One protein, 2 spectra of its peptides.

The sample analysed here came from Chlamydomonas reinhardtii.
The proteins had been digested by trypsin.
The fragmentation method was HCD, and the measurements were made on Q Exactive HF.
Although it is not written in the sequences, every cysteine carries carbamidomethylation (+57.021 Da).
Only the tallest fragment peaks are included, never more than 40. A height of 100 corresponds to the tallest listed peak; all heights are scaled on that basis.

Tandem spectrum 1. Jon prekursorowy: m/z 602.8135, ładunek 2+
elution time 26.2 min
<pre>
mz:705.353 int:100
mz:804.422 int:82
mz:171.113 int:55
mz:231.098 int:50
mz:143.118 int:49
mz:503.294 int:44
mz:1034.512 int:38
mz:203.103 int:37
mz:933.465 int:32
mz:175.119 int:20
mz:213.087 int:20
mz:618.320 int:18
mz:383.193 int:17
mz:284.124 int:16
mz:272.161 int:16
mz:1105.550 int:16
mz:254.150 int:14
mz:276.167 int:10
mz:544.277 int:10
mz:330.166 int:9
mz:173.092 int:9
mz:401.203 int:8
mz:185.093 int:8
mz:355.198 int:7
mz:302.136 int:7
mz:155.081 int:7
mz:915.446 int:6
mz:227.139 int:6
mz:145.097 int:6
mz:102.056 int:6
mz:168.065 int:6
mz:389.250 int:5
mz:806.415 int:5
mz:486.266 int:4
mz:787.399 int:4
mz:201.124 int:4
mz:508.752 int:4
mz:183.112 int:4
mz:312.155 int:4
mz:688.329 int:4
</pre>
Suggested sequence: VATEVSDNLTR 99%
Assignments: 102.06: imm(E), 143.12: a2+, 145.10: int AT-CO, 155.08: int AT-H2O, 171.11: b2+, 173.09: int AT, 175.12: y1+, 203.10: int TE-CO, 213.09: int TE-H2O, 231.10: int TE, 254.15: b3-H2O+, 272.16: b3+, 276.17: y2+, 284.12: int ATE-H2O, 302.14: int ATE, 312.16: int TEV-H2O, 330.17: int TEV, 383.19: b4-H2O+, 389.25: y3+, 401.20: b4+, 486.27: y4-NH3+, 503.29: y4+, 508.75: y9-H2O++, 544.28: y10-H2O++, 618.32: y5+, 688.33: y6-NH3+, 705.35: y6+, 787.40: y7-NH3+, 804.42: y7+, 915.45: y8-H2O+, 933.47: y8+, 1034.51: y9+, 1105.55: y10+

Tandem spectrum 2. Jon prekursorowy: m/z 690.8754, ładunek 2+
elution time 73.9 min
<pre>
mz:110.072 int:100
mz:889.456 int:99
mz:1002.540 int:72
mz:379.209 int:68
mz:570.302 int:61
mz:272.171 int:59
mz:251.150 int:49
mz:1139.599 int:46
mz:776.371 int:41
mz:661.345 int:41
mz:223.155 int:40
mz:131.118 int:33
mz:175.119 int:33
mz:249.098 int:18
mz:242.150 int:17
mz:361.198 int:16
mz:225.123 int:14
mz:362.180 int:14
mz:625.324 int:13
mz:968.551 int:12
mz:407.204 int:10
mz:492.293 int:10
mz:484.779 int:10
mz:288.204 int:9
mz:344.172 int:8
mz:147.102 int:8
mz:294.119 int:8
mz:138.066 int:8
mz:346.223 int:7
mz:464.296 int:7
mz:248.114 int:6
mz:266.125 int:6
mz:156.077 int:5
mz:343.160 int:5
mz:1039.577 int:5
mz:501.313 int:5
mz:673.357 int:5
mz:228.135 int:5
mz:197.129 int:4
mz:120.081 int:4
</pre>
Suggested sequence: LQHLLDCNVLR 99%
Assignments: 110.07: imm(H), 175.12: y1+, 223.16: int HL-CO, 225.12: b2-NH3+, 242.15: b2+, 251.15: int HL, 266.13: int QH, 288.20: y2+, 361.20: b3-H2O+, 362.18: b3-NH3+, 379.21: b3+, 464.30: a4+, 492.29: b4+, 501.31: y4+, 570.30: y9++, 625.32: y10-H2O++, 661.35: y5+, 776.37: y6+, 889.46: y7+, 1002.54: y8+, 1139.60: y9+

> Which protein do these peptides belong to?
Dynein gamma chain, flagellar outer arm (ODA2, Q39575).